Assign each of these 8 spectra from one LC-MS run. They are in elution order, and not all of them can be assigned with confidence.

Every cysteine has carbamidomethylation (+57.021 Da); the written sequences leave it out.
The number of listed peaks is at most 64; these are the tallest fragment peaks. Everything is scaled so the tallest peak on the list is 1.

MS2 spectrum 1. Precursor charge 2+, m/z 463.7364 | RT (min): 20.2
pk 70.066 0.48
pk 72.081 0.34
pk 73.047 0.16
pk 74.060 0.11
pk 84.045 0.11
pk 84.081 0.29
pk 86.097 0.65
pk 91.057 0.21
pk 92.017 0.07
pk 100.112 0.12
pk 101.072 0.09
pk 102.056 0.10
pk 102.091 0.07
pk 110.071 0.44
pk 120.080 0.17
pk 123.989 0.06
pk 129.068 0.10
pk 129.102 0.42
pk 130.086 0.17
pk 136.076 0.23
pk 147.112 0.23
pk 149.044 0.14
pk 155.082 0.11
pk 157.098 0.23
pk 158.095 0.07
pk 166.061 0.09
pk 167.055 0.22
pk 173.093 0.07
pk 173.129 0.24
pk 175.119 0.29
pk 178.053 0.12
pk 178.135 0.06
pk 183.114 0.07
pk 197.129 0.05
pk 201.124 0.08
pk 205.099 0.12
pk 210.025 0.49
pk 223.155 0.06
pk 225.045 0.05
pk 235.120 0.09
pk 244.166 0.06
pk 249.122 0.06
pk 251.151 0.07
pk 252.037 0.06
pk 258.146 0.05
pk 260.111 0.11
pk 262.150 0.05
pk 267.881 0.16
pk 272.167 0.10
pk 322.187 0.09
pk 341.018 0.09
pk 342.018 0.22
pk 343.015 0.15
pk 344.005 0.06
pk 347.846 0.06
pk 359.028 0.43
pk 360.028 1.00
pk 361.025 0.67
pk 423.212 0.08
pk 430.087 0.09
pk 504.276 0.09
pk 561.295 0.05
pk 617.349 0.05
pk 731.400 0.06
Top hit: KYMEDLK
How sure: uncertain, 55%
Fragment matches: 147.112 [y1], 504.276 [y4], 423.212 [b3], 129.102 [y1-18], 130.086 [y1-17], 84.045 [imm. E-18], 84.081 [imm. K-17], 86.097 [imm. L/I], 102.056 [imm. E], 136.076 [imm. Y]

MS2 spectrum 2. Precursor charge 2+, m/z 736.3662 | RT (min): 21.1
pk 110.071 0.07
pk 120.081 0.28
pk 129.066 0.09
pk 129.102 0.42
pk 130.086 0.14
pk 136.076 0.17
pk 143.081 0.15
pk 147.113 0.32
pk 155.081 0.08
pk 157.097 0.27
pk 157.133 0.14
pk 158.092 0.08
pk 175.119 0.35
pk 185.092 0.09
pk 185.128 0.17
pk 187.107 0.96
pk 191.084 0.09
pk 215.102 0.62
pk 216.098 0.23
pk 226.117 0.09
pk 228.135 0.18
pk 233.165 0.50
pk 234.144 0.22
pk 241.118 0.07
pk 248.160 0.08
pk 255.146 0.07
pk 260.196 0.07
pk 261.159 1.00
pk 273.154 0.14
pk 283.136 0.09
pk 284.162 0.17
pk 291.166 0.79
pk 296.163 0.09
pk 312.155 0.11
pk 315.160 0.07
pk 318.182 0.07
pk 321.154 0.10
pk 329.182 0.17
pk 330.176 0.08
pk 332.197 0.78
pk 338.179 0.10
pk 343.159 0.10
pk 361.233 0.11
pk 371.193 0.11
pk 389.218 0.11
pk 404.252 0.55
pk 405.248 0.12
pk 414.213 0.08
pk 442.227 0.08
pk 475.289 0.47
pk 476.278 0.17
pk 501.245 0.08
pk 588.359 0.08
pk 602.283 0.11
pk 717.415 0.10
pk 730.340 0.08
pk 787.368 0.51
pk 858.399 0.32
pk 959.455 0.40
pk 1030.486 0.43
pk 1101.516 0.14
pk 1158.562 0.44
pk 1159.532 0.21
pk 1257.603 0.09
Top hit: DVVGAATAGQTYYR
How sure: secure, 99%
Formula: C64H98N18O22
Fragment matches: 175.119 [y1], 338.179 [y2], 501.245 [y3], 602.283 [y4], 730.340 [y5], 787.368 [y6], 858.399 [y7], 959.455 [y8], 1030.486 [y9], 1101.516 [y10], 1158.562 [y11], 1257.603 [y12], 215.102 [b2], 371.193 [b4], 442.227 [b5], 158.092 [y1-17], 321.154 [y2-17], 296.163 [b3-18], 187.107 [a2], 228.135 [int VGA], 136.076 [imm. Y]

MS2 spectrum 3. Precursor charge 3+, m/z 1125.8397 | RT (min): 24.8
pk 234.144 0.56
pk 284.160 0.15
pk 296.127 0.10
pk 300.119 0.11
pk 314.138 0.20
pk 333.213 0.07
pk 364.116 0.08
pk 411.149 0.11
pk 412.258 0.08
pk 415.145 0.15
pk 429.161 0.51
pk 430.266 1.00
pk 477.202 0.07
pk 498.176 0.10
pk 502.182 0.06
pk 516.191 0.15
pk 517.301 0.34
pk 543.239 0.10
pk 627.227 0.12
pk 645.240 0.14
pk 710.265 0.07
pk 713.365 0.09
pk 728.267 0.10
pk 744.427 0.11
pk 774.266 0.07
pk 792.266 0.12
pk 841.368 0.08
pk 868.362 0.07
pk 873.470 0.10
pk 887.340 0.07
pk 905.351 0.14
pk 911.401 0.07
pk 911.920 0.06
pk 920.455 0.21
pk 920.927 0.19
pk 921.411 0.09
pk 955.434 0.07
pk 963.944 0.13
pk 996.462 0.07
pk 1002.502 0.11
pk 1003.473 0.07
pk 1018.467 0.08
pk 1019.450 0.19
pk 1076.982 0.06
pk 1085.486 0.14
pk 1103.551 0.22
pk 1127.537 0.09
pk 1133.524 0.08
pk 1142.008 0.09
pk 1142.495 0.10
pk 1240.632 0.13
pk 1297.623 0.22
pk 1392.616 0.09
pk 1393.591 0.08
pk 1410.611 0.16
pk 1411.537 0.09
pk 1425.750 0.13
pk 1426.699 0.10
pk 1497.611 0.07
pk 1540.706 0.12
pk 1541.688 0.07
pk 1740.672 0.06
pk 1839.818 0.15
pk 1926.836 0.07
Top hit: TSPDTDSEM[Oxidation]LIDQSPSDDKGHTEENLSPVSK
How sure: probable, 90%
Formula: C137H219N37O60S
Fragment matches: 234.144 [y2], 333.213 [y3], 430.266 [y4], 517.301 [y5], 744.427 [y7], 873.470 [y8], 1002.502 [y9], 1103.551 [y10], 1240.632 [y11], 1297.623 [y12], 1425.750 [y13], 713.365 [y13(2+)], 920.455 [y17(2+)], 963.944 [y18(2+)], 1085.486 [y20(2+)], 412.258 [y4-18], 911.920 [y17-17(2+)], 955.434 [y18-17(2+)], 1076.982 [y20-17(2+)], 1133.524 [y21-17(2+)], 284.160 [int SPV], 300.119 [int SPD], 364.116 [int SEM[Oxidation]], 415.145 [int PSDD], 429.161 [int PDTD], 477.202 [int SEM[Oxidation]L], 516.191 [int PDTDS], 543.239 [int PSDDK], 645.240 [int PDTDSE]

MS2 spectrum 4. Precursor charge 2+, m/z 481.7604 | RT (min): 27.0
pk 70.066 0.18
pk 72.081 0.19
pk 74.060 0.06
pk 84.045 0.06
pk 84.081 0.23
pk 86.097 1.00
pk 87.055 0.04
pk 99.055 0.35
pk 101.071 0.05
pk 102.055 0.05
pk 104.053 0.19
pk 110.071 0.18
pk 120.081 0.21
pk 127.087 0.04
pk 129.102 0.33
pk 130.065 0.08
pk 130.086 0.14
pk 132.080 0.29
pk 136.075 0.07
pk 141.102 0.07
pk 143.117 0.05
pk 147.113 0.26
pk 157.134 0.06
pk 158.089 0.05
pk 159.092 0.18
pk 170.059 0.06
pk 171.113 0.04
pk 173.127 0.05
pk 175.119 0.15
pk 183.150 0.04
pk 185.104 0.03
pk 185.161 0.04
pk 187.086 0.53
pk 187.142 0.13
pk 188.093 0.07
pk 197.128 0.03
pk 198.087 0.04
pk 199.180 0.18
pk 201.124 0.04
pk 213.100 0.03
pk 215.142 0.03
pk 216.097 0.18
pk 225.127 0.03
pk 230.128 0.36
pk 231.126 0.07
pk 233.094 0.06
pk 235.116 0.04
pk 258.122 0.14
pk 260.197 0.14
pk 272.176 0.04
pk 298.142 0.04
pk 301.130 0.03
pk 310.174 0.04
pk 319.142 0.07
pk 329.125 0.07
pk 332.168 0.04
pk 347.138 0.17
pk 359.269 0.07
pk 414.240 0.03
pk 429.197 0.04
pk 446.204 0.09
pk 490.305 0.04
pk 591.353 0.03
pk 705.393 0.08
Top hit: AWNTMVLK
How sure: secure, 99%
Formula: C44H71N11O11S
Fragment matches: 147.113 [y1], 260.197 [y2], 359.269 [y3], 490.305 [y4], 591.353 [y5], 705.393 [y6], 258.122 [b2], 129.102 [y1-18], 130.086 [y1-17], 230.128 [a2], 329.125 [int NTM-18], 347.138 [int NTM], 446.204 [int NTMV], 72.081 [imm. V], 74.060 [imm. T], 84.081 [imm. K-17], 86.097 [imm. L/I], 87.055 [imm. N], 104.053 [imm. M], 159.092 [imm. W]

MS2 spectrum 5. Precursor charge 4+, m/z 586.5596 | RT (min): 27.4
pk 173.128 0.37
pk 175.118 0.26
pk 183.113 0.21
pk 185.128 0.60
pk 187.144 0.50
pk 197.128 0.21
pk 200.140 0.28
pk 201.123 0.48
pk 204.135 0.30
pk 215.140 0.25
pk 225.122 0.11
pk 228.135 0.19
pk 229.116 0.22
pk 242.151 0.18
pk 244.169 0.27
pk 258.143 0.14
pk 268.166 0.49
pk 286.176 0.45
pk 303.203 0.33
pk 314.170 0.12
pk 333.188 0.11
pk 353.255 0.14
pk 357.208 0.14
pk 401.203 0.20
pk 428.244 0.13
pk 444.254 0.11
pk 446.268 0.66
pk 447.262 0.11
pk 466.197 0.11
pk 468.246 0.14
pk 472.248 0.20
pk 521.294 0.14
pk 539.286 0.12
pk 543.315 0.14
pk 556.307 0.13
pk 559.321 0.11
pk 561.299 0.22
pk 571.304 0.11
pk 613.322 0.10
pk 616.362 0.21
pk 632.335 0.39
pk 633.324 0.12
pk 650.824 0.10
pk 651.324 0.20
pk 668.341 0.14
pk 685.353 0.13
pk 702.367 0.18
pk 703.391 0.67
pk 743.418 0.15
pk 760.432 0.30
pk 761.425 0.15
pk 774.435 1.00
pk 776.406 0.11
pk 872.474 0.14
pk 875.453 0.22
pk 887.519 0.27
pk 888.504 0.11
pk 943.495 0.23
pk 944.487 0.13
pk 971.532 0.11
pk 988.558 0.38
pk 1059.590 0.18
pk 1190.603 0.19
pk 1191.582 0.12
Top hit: EKDLAQLQVQSDLDKADLSAR
How sure: secure, 99%
Formula: C98H167N29O37
Fragment matches: 175.118 [y1], 333.188 [y3], 446.268 [y4], 561.299 [y5], 632.335 [y6], 760.432 [y7], 875.453 [y8], 988.558 [y9], 1190.603 [y11], 258.143 [b2], 685.353 [b6], 571.304 [b15(3+)], 633.324 [b17(3+)], 743.418 [y7-17], 971.532 [y9-17], 650.824 [y12-18(2+)], 651.324 [y12-17(2+)], 468.246 [b4-18], 539.286 [b5-18]

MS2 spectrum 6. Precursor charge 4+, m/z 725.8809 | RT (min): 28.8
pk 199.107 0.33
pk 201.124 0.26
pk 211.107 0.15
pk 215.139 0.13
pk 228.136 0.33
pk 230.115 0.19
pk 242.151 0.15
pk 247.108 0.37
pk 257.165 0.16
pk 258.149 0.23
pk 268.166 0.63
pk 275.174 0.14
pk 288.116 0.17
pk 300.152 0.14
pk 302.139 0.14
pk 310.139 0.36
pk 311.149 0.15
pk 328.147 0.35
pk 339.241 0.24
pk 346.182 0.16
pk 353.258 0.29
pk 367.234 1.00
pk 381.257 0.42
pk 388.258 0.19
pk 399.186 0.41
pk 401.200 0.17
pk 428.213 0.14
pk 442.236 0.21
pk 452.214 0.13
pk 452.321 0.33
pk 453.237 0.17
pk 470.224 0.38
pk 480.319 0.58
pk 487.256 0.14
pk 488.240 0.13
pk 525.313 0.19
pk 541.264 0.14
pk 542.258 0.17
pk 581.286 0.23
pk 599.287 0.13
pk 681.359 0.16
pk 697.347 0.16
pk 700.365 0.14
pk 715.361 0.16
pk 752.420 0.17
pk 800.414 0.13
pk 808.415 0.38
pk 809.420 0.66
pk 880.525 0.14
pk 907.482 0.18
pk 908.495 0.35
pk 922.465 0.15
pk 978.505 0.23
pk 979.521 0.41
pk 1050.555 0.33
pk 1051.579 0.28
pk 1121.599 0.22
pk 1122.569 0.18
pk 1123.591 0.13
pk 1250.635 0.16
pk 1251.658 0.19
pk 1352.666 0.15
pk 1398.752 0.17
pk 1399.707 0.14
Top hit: VQSLTDALTQSSASLSSTQDKNLHLQK
How sure: probable, 90%
Formula: C121H206N36O46
Fragment matches: 275.174 [y2], 388.258 [y3], 525.313 [y4], 880.525 [y7], 1398.752 [y12], 922.465 [y17(2+)], 228.136 [b2], 715.361 [b7], 258.149 [y2-17], 211.107 [b2-17], 697.347 [b7-18]

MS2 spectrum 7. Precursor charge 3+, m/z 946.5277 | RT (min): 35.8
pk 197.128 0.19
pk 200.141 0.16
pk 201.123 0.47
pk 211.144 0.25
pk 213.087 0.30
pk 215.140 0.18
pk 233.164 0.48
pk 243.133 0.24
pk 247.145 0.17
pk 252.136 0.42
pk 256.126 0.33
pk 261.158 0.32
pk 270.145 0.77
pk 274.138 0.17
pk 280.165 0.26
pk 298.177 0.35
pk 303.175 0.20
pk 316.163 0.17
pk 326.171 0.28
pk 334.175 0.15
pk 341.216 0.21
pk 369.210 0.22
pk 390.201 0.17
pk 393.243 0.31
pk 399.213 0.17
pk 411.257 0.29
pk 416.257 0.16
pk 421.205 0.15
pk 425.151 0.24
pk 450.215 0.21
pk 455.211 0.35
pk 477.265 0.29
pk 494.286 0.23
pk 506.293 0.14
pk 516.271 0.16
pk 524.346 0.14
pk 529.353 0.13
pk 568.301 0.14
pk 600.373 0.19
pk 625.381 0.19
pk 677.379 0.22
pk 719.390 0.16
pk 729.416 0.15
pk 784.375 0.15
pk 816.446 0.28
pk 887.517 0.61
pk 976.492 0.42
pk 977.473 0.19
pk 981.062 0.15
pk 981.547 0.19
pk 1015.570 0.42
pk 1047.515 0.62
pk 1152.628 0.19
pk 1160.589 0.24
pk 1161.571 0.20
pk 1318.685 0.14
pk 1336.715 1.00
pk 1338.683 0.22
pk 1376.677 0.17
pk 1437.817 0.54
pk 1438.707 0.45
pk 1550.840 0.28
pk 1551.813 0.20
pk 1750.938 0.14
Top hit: LSSVFIETPISLITPSHGAPLSLGSSVK
How sure: probable, 90%
Formula: C129H213N31O40
Fragment matches: 477.265 [y5], 677.379 [y7], 887.517 [y9], 1015.570 [y11], 1152.628 [y12], 1336.715 [y14], 719.390 [y15(2+)], 1550.840 [y16], 1750.938 [y18], 981.062 [y20(2+)], 201.123 [b2], 568.301 [y12-17(2+)], 1318.685 [y14-18], 270.145 [b3-18], 369.210 [b4-18], 516.271 [b5-18], 256.126 [int SSV-18], 274.138 [int SSV], 280.165 [int PIS-18], 298.177 [int PIS], 316.163 [int SVF-18], 334.175 [int SVF], 390.201 [int FIE], 411.257 [int PISL], 421.205 [int SSVF]

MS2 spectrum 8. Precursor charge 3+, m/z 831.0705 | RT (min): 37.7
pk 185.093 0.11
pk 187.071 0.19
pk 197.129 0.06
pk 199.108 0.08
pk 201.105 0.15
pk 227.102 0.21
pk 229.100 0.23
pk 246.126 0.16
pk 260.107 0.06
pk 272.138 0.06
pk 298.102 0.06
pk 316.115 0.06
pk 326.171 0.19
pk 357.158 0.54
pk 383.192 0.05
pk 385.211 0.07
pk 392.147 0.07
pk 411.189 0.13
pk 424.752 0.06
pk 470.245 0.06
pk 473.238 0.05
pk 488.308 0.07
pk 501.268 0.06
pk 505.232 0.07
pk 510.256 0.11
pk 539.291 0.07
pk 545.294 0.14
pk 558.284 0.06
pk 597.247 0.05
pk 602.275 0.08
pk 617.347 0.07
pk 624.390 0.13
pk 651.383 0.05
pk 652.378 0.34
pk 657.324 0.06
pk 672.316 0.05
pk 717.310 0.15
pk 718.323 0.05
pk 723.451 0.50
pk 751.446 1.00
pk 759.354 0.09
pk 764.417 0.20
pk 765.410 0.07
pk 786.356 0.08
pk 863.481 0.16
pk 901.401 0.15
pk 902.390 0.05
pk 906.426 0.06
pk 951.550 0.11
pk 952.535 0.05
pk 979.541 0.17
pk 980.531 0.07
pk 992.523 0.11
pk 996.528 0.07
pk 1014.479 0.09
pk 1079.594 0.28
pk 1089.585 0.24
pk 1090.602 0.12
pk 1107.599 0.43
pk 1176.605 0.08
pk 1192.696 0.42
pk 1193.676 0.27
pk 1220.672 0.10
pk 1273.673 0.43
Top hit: [Gln->pyro-Glu]-QLGEEGITTEAVLNFFSNGPQEK
How sure: probable, 90%
Formula: C110H167N27O39
Fragment matches: 501.268 [y4], 558.284 [y5], 672.316 [y6], 759.354 [y7], 906.426 [y8], 411.189 [b4], 597.247 [b6], 197.129 [a2], 383.192 [a4]
Looks chimeric with: DRIPGIVPMQIPSPEVFEDLIK (3+, m/z 831.79): 488.308 [y4], 539.291 [b5], 617.347 [y5], 652.378 [b6], 751.446 [b7], 764.417 [y6], 863.481 [y7], 992.523 [y8], 1176.605 [y10], 1220.672 [b11]

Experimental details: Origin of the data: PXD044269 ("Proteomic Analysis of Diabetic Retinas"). The sample material stems from Mus musculus. The study asks how diabetes changes the retinal proteome and O-glycoproteome in mice. Retinas from streptozotocin-induced diabetic and vehicle-treated control mice were taken 12 weeks after injection and analysed by global GeLC-MS/MS proteomics, with a separate O-glycan enriched workflow. Proteolysis: trypsin. The fragmentation method was HCD, and the measurements were made on LTQ Orbitrap Velos.